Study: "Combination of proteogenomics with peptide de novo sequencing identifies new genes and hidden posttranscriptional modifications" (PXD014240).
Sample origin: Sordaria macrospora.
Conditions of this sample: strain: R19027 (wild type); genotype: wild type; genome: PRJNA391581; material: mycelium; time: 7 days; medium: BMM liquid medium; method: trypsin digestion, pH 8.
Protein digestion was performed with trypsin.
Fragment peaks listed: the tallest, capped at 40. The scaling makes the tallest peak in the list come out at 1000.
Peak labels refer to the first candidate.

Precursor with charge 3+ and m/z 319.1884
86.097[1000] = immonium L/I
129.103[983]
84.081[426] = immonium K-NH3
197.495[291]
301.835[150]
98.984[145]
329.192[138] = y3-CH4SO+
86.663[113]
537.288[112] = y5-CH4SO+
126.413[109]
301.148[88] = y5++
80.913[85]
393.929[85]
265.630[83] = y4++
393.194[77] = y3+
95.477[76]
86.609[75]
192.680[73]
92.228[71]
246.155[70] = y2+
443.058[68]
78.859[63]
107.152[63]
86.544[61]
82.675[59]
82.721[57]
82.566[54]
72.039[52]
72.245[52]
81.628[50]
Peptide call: LKLAHM[+15.9949]AR
Confidence in the match: probable
Next best: nothing close
Molecular formula: C41H74N14O10S
Theoretical neutral mass: 954.5433 Da
Protein match: Cytochrome b5 heme-binding domain-containing protein (SMACR_08743, A0A8S9A0V0)
Location: 419-426
Species: Sordaria macrospora
Measured neutral mass: 954.543 Da